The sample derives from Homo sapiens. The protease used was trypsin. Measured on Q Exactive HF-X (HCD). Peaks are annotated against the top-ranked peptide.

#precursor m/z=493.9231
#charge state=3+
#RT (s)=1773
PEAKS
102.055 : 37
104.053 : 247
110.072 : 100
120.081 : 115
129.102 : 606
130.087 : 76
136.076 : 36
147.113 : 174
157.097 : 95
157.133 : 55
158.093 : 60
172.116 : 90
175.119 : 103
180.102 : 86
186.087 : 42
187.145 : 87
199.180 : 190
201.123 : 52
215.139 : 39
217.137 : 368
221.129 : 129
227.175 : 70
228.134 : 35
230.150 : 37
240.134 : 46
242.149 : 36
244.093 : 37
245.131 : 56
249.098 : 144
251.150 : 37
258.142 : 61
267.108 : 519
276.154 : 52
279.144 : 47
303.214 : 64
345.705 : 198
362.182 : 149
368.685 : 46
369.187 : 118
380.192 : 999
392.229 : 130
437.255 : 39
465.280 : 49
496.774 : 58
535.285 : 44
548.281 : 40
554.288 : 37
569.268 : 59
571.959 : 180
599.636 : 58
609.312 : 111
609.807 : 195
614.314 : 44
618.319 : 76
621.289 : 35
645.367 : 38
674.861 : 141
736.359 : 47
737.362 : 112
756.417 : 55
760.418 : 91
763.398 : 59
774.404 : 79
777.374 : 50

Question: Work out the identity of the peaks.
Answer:
y_1 +K: 147.113
y_2 +E: 276.154
y_4 +MK: 535.285
y_6 +DI: 763.398
y_8^2 +TK: 496.774
y_9^2 +D: 554.288
y_10^2 +Q: 618.319
y_11^2 +L: 674.861
b_2 +ML: 245.131
y_1-H2O: 129.102
y_1-NH3: 130.087
y_2-H2O: 258.142
y_10-H2O^2: 609.312
y_10-NH3^2: 609.807
a_2: 217.137
imm E: 102.055
imm M: 104.053

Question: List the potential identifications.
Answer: MLQDTKDIMKEK - 99%

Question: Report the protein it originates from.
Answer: Actin-binding protein WASF2 (WASF2, Q9Y6W5), residues 164 to 175.

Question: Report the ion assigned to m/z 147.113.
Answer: m/z 147.113, ion y_1, the last residue (K), charge 1+.